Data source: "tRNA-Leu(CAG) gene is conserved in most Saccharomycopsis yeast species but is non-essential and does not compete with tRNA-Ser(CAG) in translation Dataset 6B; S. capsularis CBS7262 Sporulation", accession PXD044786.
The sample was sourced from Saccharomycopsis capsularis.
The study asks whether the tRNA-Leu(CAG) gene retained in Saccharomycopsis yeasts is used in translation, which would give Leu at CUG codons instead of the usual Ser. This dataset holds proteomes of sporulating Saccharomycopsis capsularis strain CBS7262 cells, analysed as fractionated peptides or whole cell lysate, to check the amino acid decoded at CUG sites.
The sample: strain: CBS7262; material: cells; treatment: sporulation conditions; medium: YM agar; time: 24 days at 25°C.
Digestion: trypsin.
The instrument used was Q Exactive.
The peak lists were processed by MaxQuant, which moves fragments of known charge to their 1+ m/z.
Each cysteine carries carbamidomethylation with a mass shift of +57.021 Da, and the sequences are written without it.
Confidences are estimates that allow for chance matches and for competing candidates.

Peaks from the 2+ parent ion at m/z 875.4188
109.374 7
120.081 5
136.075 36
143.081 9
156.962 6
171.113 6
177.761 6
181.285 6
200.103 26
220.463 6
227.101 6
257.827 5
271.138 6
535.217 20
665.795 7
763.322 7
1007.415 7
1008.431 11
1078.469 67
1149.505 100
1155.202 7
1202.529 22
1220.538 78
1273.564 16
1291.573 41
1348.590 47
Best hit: EPYYLDPEAAAAGAAAVA - strong
Modified residues: none | Calculated mass: 1748.8257 Da | Precursor mass error: -1.5 ppm | Matched intensity: 88% | Source protein: phosphoglycerate mutase (2,3-diphosphoglycerate-dependent) (DASC09_027150, A0AAV5QM16) | Peptide ends: one end was not made by the enzyme
Annotation: 136.075 (Imm-Y), 143.081 (internal-AA), 171.113 (y2-H2O), 200.103 (internal-AAG), 227.101 (b2), 271.138 (internal-AAAG), 535.217 (b4-H2O), 763.322 (b6-H2O), 1007.415 (b8), 1078.469 (b9), 1149.505 (b10), 1202.529 (b11-H2O), 1220.538 (b11), 1273.564 (b12-H2O), 1291.573 (b12), 1348.590 (b13)